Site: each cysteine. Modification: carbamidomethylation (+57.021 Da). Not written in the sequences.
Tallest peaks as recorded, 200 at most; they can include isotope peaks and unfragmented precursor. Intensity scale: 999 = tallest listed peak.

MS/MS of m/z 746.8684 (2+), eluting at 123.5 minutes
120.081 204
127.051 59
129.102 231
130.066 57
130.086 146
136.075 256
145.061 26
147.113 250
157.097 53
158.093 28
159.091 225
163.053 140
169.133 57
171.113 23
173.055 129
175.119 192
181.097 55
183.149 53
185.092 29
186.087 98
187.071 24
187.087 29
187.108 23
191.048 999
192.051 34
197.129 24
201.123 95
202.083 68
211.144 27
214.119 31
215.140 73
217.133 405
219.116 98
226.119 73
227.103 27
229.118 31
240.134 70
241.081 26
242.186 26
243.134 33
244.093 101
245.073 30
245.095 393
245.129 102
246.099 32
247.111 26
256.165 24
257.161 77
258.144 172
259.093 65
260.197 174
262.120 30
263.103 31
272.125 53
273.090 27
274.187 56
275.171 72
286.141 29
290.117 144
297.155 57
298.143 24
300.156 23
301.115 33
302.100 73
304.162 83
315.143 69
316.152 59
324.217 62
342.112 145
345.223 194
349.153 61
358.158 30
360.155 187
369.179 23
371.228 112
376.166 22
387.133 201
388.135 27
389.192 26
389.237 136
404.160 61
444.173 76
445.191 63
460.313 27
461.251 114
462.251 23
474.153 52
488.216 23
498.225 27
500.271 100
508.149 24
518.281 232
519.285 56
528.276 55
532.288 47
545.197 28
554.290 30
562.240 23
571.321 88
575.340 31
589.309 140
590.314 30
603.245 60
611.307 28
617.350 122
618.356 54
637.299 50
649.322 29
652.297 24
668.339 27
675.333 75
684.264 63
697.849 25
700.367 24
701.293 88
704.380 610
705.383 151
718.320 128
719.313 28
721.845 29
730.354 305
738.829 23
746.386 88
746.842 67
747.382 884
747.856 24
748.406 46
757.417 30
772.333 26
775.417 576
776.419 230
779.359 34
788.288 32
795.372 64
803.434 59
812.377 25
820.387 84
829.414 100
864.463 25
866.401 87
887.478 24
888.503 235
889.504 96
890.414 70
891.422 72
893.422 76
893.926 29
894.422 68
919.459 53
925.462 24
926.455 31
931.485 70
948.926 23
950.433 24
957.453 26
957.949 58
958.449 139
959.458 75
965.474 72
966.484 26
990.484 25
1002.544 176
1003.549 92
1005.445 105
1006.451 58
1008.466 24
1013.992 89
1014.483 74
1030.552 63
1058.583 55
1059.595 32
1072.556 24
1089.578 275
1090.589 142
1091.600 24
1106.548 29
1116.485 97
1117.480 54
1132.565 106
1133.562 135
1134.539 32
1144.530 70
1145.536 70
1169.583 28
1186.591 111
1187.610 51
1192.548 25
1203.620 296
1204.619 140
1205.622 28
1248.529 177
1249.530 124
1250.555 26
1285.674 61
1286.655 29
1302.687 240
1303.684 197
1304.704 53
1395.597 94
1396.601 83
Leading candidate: (+43.01)-M(+15.99)VNSNLASVEELK
Est. probability: 99%
Formula: C61H105N17O24S | Precursor mass error: -1.1 ppm | Share of listed intensity explained: 44% | Protein: Pyruvate dehydrogenase E1 component subunit alpha, somatic form, mitochondrial (PDHA1, P08559) | Position in protein: 324-336 | Taxon: Homo sapiens
Ion assignments:
y1-18: 129.102
y1-17: 130.086
y1: 147.113
a1: 163.053
int SV: 187.108
b1: 191.048
b1 M+1: 192.051
int VE-28: 201.123
int NS: 202.083
int VN: 214.119
int EL-28: 215.140
b2-64: 226.119
int VE: 229.118
int ASV-18: 240.134
int EE-18: 241.081
y2-18: 242.186
int EL: 243.134
int ASV: 258.144
int EE: 259.093
y2: 260.197
a2: 262.120
b2: 290.117
int SVE: 316.152
int VEE: 358.158
y3-18: 371.228
a3: 376.166
b3-17: 387.133
b3-17 M+1: 388.135
y3: 389.237
b3: 404.160
int SVEE: 445.191
y4-18: 500.271
y4: 518.281
y4 M+1: 519.285
y5: 617.350
y5 M+1: 618.356
b6-17: 701.293
y6: 704.380
y6 M+1: 705.383
b6: 718.320
b7-17: 772.333
y7: 775.417
y7 M+1: 776.419
y8: 888.503
y8 M+1: 889.504
b9-18: 957.453
y9: 1002.544
y9 M+1: 1003.549
y10-17: 1072.556
y10: 1089.578
y10 M+1: 1090.589
y10 M+2: 1091.600
y11-17: 1186.591
y11: 1203.620
y11 M+1: 1204.619
y11 M+2: 1205.622
y12: 1302.687
y12 M+1: 1303.684

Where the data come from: The sample analysed here came from Homo sapiens. Conditions of this sample: run type: fraction series; strain: HEK293; material: cells; dose: 250 µg peptide; fraction: 01. Protease for the digest: trypsin. Ion dissociation was performed by HCD.